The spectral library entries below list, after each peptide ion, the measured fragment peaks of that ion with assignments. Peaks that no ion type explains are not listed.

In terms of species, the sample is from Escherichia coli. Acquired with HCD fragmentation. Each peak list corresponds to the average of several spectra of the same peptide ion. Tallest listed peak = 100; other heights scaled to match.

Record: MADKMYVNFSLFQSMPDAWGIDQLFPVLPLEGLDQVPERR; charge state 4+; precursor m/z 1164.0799
* 704.888 (15.2) y12^2+
* 740.314 (10.0) b6
* 784.450 (19.4) y6
* 839.379 (18.6) b7
* 859.493 (45.9) y15^2+
* 933.026 (34.6) y16^2+
* 954.185 (12.2) y25^3+
* 954.525 (29.4) y25^3+ iso1
* 989.559 (10.9) y17^2+
* 990.066 (16.4) y17^2+ iso1
* 1045.086 (14.6) y18-17^2+
* 1053.602 (35.2) y18^2+
* 1100.518 (10.8) b9
* 1111.113 (38.1) y19^2+
* 1167.652 (11.7) y20^2+
* 1187.560 (11.2) b10
* 1196.171 (58.0) y21^2+
* 1198.637 (14.2) y10
* 1280.686 (10.0) y22-17^2+
* 1289.200 (18.0) y22^2+
* 1300.630 (18.5) b11
* 1301.615 (9.4) b11 iso1
* 1324.725 (24.5) y23^2+
* 1430.762 (100.0) y25^2+
* 1447.708 (10.2) b12
* 1496.289 (10.9) y26^2+
* 1539.797 (23.5) y27^2+
* 1793.824 (13.0) b15
Confidence: high

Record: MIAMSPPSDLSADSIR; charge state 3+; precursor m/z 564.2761
* 158.093 (19.9) y1-17
* 175.119 (85.9) y1
* 217.137 (86.7) a2
* 245.132 (27.9) b2
* 316.167 (21.1) b3
* 375.237 (48.7) y3
* 397.170 (59.2) int PPSD
* 459.223 (28.5) y13^3+
* 490.264 (36.3) y4
* 561.300 (42.5) y5
* 570.285 (16.9) y11-18^2+
* 579.293 (33.7) y11^2+
* 648.332 (100.0) y6
* 761.417 (25.8) y7
* 1060.526 (25.5) y10
Confidence: high

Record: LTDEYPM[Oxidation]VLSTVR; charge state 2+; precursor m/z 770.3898
* 136.076 (67.7) imm. Y
* 175.119 (27.5) y1
* 187.144 (20.8) a2
* 197.128 (20.8) b2-18
* 215.139 (16.9) b2
* 312.155 (16.3) b3-18
* 330.166 (12.2) b3
* 346.124 (18.4) int TDE
* 459.207 (8.1) b4
* 459.757 (20.1) y8^2+
* 462.267 (15.4) y4
* 575.350 (14.7) y5
* 674.419 (13.2) y6
* 757.454 (8.8) y7-64
* 854.508 (100.0) y8-64
* 918.507 (38.1) y8
* 1017.573 (16.1) y9-64
* 1261.637 (9.3) y11-64
Confidence: high